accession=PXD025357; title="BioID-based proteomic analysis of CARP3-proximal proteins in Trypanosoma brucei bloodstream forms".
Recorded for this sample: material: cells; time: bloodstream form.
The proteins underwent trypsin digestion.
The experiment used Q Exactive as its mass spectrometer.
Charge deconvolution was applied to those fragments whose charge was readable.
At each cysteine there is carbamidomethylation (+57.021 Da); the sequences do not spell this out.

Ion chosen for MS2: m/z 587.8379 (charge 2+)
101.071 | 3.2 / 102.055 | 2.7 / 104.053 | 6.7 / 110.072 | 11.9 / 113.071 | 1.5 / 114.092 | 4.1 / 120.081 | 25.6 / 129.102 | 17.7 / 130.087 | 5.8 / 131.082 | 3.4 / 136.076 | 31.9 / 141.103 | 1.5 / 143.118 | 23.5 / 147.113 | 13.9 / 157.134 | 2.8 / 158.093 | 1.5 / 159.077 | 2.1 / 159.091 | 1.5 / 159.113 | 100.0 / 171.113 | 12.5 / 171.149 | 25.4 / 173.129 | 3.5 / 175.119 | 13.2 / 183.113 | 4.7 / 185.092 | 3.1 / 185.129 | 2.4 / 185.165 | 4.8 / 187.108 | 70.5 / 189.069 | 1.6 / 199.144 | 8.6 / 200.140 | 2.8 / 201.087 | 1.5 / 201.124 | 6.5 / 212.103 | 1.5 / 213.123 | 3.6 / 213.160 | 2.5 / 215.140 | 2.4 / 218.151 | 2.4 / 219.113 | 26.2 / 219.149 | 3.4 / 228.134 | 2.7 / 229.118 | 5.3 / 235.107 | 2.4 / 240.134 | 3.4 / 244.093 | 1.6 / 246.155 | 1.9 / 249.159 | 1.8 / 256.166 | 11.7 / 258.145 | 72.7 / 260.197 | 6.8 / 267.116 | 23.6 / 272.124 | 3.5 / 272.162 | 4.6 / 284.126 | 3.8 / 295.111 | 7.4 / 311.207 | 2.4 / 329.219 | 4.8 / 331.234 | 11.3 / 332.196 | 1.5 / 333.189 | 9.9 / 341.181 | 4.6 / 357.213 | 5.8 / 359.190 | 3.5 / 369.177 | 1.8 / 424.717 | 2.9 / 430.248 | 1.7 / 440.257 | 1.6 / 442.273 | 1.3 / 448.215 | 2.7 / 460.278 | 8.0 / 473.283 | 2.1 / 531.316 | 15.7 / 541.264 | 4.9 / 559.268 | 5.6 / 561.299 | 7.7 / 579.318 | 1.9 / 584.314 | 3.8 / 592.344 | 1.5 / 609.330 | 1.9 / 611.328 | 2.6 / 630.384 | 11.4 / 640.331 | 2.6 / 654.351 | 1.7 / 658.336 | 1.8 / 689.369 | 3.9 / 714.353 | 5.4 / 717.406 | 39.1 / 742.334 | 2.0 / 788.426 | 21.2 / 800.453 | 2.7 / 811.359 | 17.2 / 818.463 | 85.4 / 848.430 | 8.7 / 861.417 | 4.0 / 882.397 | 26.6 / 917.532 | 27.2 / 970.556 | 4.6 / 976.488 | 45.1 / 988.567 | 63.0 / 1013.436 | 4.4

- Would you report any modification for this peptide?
  No.

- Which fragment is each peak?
  a2 at 159.113, y8 at 818.463, b3 at 258.145, b2 at 187.108, y10 at 988.567, y9 at 917.532, int. VA-CO at 143.118, y1-H2O at 129.102, y5 at 531.316, y1 at 147.113, int. VA at 171.113, y6 at 630.384, y3 at 331.234, y4 at 460.278, y2 at 260.197, int. VT at 201.124, y1-NH3 at 130.087, b4 at 357.213, a4 at 329.219, int. VT-H2O at 183.113, y10-H2O at 970.556, int. AVT at 272.162, int. VT-CO at 173.129, int. AEA at 272.124, b3-H2O at 240.134, int. AL-CO at 157.134, E immonium at 102.055, y8-H2O at 800.453, int. AL at 185.129, int. AE at 201.087

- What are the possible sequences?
  SVAVTSVAEALK
Conf.: very high

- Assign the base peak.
  m/z 159.113: a2, the first 2 residues (SV), charge 1+, minus CO.

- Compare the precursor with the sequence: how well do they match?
  Taking 587.8375 as the calculated m/z, the error equals +0.6 ppm.

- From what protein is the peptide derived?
  Carbamoyl phosphate synthase arginine-specific large chain (Tb05.6E7.720, Q57U86), residues 511 to 522.